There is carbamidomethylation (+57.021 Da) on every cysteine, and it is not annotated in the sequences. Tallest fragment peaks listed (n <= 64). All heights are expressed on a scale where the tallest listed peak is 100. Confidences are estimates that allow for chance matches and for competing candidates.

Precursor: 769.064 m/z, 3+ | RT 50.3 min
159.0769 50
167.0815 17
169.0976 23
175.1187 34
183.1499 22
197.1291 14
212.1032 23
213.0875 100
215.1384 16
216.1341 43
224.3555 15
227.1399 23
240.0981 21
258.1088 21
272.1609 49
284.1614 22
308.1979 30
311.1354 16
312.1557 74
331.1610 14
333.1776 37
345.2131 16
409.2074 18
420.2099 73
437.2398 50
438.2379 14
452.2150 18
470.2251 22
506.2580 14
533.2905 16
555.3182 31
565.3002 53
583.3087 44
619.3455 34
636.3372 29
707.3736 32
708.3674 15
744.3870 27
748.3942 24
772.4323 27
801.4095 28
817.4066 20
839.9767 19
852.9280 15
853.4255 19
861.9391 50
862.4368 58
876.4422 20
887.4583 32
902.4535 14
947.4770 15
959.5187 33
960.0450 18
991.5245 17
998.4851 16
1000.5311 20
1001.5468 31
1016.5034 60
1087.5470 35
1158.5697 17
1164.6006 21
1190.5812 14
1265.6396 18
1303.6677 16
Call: SALPDVPPIEQAAGGTGPNLSKDA (confidence 99%)
Calculated monoisotopic mass: 2304.1598 Da; Matched intensity: 52%; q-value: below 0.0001; Residues whose order the peaks leave open: S1-A2, P4-V6, P7-Q11, P18-N19, K22-A24
Annotation:
m/z 159.0769: b2
m/z 272.1609: b3
m/z 308.1979: internal PPI
m/z 312.1557: internal PDV
m/z 331.1610: internal SKD
m/z 333.1776: y3
m/z 409.2074: internal PDVP
m/z 420.2099: y4
m/z 437.2398: internal PPIE
m/z 506.2580: internal PDVPP
m/z 533.2905: y5
m/z 555.3182: a6
m/z 565.3002: b6-H2O
m/z 583.3087: b6
m/z 619.3455: internal PDVPPI
m/z 636.3372: internal PPIEQA
m/z 744.3870: y7
m/z 801.4095: y8
m/z 852.9280: y18-H2O^2
m/z 853.4255: y18-NH3^2
m/z 861.9391: y18^2
m/z 862.4368: y18^2 isotope
m/z 902.4535: y9
m/z 998.4851: y11-H2O
m/z 1016.5034: y11
m/z 1087.5470: y12
m/z 1158.5697: y13

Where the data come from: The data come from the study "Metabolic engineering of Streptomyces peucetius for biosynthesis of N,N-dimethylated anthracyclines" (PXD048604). Origin (species): Streptomyces peucetius subsp. caesius. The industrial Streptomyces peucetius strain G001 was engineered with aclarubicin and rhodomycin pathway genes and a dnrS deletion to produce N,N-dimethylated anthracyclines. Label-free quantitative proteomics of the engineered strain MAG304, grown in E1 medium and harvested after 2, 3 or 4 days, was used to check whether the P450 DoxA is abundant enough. Biomass lysed in SDS buffer, chloroform-methanol precipitation, RapiGest, DTT/iodoacetamide, trypsin digestion, StageTip C18 desalting; nanoLC (HSS T3 C18) on Q Exactive HF, positive DDA, MaxQuant LFQ. Digestion: trypsin. Instrument = Q Exactive HF; fragmentation = HCD.